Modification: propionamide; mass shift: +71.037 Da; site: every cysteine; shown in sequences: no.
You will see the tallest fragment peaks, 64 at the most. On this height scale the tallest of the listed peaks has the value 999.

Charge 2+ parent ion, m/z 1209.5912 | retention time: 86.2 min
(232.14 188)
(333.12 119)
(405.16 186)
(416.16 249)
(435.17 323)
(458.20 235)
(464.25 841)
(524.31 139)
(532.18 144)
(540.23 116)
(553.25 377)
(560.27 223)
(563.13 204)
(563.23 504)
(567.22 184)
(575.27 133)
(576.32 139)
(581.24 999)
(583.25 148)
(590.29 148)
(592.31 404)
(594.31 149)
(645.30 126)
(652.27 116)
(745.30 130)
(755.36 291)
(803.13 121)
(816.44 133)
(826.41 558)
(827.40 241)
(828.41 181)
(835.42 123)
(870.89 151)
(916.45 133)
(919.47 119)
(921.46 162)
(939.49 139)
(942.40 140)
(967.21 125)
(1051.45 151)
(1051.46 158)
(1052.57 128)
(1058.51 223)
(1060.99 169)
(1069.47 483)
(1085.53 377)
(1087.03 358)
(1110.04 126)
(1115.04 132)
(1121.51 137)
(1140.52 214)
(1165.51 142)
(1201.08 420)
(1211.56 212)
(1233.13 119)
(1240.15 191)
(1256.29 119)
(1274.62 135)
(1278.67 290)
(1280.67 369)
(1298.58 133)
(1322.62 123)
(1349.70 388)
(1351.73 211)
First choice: TFCGTPDYIAPEIIAYQPYGK
P(correct): 99%
Bonds covered: 10 of 20 | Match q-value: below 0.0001 | Precursor neutral mass: 2417.168 Da
Peaks accounted for: 405.16 b3-H2O+, 464.25 y4+, 524.31 int(PEIIA), 553.25 a5+, 560.27 int(PDYIA), 563.23 b5-H2O+, 575.27 y5-NH3+, 581.24 b5+, 592.31 y5+, 755.36 y6+, 826.41 y7+, 919.47 y16++, 939.49 y8+, 1051.45 b9-H2O+, 1052.57 y9+, 1069.47 b9+, 1085.53 y19++, 1140.52 b10+, 1201.08 prec-NH3++, 1278.67 y11+, 1349.70 y12+

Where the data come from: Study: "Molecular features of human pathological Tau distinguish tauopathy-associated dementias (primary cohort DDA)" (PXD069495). Sample from Homo sapiens. Experimental condition: material: cerebral cortex; clinical group: chronic traumatic encephalopathy; extract: sarkosyl-insoluble fraction. Proteins were cut into peptides with trypsin. Note that the instrument was timsTOF Pro.